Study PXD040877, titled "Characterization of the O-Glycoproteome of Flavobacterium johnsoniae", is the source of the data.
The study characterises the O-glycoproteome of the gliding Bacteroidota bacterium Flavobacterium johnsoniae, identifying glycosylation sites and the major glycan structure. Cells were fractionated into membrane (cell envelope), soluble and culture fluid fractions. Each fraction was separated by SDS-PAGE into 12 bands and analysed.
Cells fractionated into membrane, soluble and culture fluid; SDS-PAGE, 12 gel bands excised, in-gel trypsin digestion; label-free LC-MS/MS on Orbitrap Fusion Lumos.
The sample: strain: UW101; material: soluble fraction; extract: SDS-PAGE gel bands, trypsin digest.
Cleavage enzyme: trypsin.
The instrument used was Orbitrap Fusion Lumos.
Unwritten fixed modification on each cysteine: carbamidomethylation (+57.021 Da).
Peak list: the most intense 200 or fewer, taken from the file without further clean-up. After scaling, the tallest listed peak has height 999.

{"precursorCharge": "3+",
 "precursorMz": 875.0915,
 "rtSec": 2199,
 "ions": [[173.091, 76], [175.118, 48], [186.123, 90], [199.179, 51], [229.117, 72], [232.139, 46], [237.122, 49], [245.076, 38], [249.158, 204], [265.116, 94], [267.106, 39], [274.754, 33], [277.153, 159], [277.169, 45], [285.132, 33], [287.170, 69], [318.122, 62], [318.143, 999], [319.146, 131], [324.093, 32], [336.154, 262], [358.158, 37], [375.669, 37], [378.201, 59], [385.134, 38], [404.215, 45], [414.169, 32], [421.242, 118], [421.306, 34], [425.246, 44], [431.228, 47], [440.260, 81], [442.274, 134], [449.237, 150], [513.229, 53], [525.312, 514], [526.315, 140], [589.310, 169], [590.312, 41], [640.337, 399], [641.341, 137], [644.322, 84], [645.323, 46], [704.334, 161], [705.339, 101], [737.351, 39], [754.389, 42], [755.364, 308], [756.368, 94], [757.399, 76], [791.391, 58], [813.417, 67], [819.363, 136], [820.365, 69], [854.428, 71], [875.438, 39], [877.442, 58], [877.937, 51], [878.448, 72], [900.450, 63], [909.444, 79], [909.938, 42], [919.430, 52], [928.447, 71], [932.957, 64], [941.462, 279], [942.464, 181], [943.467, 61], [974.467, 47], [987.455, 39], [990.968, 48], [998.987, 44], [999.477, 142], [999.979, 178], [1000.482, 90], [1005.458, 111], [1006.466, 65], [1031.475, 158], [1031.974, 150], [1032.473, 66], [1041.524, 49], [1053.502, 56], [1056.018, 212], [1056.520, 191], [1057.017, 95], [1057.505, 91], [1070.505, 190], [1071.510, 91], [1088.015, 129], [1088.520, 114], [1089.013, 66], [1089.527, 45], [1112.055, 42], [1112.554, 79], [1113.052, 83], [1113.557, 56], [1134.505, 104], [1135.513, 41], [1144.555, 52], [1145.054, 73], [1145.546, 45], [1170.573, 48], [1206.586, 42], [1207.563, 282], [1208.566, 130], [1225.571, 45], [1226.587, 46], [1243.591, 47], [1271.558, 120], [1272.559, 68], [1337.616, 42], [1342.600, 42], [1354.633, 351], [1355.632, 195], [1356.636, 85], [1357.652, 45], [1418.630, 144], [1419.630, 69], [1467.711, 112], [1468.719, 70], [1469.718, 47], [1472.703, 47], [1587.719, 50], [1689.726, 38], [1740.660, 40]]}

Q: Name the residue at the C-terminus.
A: R, arginine.

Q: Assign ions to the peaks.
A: y1 175.118; y2 232.139; y4 442.274; y5 589.310; y6 704.334; y7 819.363; y9 1005.458; y10 1134.505; y11 1271.558; y12 1418.630; y16++ 909.444; y18++ 1031.475; y19++ 1088.015; y20++ 1144.555; b2 173.091; b3 336.154; b4 449.237; y4-NH3 425.246; y5-CH4SO 525.312; y6-CH4SO 640.337; y7-CH4SO 755.364; y8-CH4SO 854.428; y9-CH4SO 941.462; y9-H2O 987.455; y10-CH4SO 1070.505; y11-CH4SO 1207.563; y12-CH4SO 1354.633; y13-CH4SO 1467.711; y16-CH4SO++ 877.442; y18-CH4SO++ 999.477; y19-CH4SO++ 1056.018; y20-CH4SO++ 1112.554; b3-H2O 318.143; b4-H2O 431.228; a4 421.242; int TGK 287.170; int IDE 358.158; int TYL 378.201; b3-H2O iso1 319.146; y5-CH4SO iso1 526.315; y5 iso1 590.312; y6-CH4SO iso1 641.341; y6 iso1 705.339; y7-CH4SO iso1 756.368; y7 iso1 820.365; y16-CH4SO++ iso1 877.937; y16++ iso1 909.938; y9-CH4SO iso1 942.464; y9-CH4SO iso2 943.467; y18-CH4SO++ iso1 999.979; y18-CH4SO++ iso2 1000.482; y9 iso1 1006.466; y18++ iso1 1031.974; y18++ iso2 1032.473; y19-CH4SO++ iso1 1056.520; y19-CH4SO++ iso2 1057.017; y10-CH4SO iso1 1071.510; y19++ iso1 1088.520; y19++ iso2 1089.013; y20-CH4SO++ iso1 1113.052; y20-CH4SO++ iso2 1113.557; y10 iso1 1135.513; y20++ iso1 1145.054; y20++ iso2 1145.546; y11-CH4SO iso1 1208.566; y11 iso1 1272.559; y12-CH4SO iso1 1355.632; y12-CH4SO iso2 1356.636; y12 iso1 1419.630; y13-CH4SO iso1 1468.719; y13-CH4SO iso2 1469.718

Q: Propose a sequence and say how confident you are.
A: ATYLIDETGKIFHESVN(deam)DM(ox)PLGR (99%)

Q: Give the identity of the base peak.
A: Ion b3-H2O is the peak at m/z 318.143: the first 3 residues (ATY), charge 1+ after loss of water.

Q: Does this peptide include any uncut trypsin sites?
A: n = 1; after K10.